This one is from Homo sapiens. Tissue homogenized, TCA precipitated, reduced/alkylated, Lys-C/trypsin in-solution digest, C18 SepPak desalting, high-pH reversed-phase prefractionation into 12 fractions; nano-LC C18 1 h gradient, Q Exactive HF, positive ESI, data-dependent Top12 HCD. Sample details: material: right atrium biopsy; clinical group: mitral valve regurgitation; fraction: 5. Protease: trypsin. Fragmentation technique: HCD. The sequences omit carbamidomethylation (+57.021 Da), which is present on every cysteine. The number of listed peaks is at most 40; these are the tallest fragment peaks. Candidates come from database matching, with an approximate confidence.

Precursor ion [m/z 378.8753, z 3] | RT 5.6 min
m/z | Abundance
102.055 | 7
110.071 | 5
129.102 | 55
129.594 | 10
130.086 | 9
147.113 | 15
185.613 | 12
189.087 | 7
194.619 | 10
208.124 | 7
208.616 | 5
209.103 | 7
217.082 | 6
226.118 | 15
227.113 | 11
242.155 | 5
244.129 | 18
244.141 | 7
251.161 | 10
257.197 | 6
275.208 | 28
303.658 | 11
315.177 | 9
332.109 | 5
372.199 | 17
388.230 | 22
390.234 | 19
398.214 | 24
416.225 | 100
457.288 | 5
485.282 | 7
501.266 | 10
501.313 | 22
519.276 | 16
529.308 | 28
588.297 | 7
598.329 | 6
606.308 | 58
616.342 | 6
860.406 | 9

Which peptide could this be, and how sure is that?
SRATLSEDKK [firm, 99%]

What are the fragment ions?
102.06 [Imm-E], 129.10 [y1-H2O+], 129.59 [y2-NH3++], 130.09 [y1-NH3+], 147.11 [y1+], 189.09 [SE-CO internal], 208.62 [b4++], 217.08 [SE internal], 227.11 [b2-NH3+], 244.13 [DK internal], 244.14 [b2+], 257.20 [y2-H2O+], 275.21 [y2+], 303.66 [y5++], 315.18 [b3+], 332.11 [SED internal], 388.23 [a4+], 390.23 [y3+], 398.21 [b4-H2O+], 416.23 [b4+], 501.27 [y4-H2O+], 501.31 [a5+], 519.28 [y4+], 529.31 [b5+], 588.30 [y5-H2O+], 598.33 [b6-H2O+], 606.31 [y5+], 616.34 [b6+], 860.41 [b8+]